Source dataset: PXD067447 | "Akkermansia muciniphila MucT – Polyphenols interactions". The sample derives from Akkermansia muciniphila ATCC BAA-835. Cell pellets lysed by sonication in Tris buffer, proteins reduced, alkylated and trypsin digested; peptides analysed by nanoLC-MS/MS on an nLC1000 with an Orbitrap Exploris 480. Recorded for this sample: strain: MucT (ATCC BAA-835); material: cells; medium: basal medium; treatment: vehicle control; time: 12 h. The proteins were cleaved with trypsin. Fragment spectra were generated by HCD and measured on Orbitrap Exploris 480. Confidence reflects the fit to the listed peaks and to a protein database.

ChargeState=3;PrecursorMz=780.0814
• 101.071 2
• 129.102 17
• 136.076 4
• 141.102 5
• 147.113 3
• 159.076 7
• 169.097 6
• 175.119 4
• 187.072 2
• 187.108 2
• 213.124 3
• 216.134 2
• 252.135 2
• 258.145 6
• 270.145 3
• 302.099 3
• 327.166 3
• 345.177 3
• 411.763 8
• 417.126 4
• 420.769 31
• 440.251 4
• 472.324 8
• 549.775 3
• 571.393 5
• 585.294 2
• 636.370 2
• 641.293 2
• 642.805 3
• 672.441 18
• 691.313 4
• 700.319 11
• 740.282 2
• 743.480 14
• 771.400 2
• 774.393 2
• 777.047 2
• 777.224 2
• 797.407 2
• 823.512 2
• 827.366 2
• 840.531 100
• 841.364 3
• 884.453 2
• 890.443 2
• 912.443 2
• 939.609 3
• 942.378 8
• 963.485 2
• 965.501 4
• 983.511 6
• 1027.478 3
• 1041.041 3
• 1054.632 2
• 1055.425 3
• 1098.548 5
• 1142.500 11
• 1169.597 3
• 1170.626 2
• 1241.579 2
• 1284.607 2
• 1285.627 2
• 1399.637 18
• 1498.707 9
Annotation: y8 (840.531) | y8++ (420.769) | b14 (1399.637) | y6 (672.441) | y7 (743.480) | b14++ (700.319) | b15 (1498.707) | y8-H2O++ (411.763) | y4 (472.324) | b2 (159.076) | b3 (258.145) | internal PA (169.097) | b10 (983.511) | y5 (571.393) | b11 (1098.548) | internal PA-CO (141.102) | b5-H2O (440.251) | internal DADD (417.126) | b14-H2O++ (691.313) | y1 (175.119) | b10-H2O (965.501) | b4-H2O (327.166) | b11++ (549.775) | internal DAD (302.099) | y9 (939.609) | b4 (345.177) | internal PAT (270.145) | y20++ (1041.041) | b13++ (642.805) | b9 (884.453) | b8 (797.407) | internal VS (187.108) | internal DA (187.072) | b13 (1284.607) | y10 (1054.632) | b12++ (585.294) | internal PAT-H2O (252.135) | y8-NH3 (823.512)
Top candidate: TGVSITTHSVDADDVPATVALIR (prob. 99%)
Precursor mass error: +2.0 ppm | Matched intensity: 79% | Bond coverage: 16 of 22 | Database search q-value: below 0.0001 | Protein match: Saccharopine dehydrogenase (Amuc_0148, B2ULU8) | Residues: 51-73 | Organism: Akkermansia muciniphila | Precursor neutral mass: 2337.222 Da | Order not fixed by the main ion series: T1-G2, I5-H8, A20-I22